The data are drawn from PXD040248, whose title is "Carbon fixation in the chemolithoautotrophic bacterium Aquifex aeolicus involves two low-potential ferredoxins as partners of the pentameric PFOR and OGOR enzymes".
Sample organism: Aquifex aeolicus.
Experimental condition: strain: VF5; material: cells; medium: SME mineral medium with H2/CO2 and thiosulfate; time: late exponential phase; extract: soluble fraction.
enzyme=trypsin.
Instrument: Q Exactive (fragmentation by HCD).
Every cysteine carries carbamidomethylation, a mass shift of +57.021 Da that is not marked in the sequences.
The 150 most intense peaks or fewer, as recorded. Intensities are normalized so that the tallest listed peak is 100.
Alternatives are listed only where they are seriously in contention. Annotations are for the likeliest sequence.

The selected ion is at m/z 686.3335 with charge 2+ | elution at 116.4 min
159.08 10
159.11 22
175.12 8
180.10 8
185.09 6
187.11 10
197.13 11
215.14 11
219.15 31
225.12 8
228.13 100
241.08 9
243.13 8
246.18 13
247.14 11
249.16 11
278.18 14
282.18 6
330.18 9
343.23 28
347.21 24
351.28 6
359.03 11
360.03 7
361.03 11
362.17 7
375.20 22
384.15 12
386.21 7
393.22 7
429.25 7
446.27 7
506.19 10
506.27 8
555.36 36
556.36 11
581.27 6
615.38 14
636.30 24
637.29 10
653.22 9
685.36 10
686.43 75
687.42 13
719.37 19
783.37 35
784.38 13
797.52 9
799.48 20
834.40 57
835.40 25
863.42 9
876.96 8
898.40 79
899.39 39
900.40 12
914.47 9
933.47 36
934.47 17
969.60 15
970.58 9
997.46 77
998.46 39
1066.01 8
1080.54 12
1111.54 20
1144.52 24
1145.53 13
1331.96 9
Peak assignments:
y2 +VK	246.18
y3 +M[+15.9949]	393.22
y5 +NE	636.30
y6 +F	783.37
y7 +D	898.40
y8 +V	997.46
y9 +F	1144.52
b3 +GGL	228.13
b4 +F	375.20
y6-CH4SO	719.37
y7-CH4SO	834.40
y8-CH4SO	933.47
y9-CH4SO	1080.54
a4	347.21
internal FVD	362.17
internal DFNE	506.19
y6 isotope	784.38
y7-CH4SO isotope	835.40
y8-CH4SO isotope	934.47
y8 isotope	998.46
y9 isotope	1145.53
Candidate sequences:
1. GGLFVDFNEM[+15.9949]VK, secure, 99%
Precursor mass error: -1.2 ppm
Explained intensity: 50%
Backbone bonds with an ion: 7 of 11
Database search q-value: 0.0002
Protein's organism: Aquifex aeolicus
Measured neutral mass: 1370.652 Da
Order not shown by the fragments: G1-L3, N8-E9, V11-K12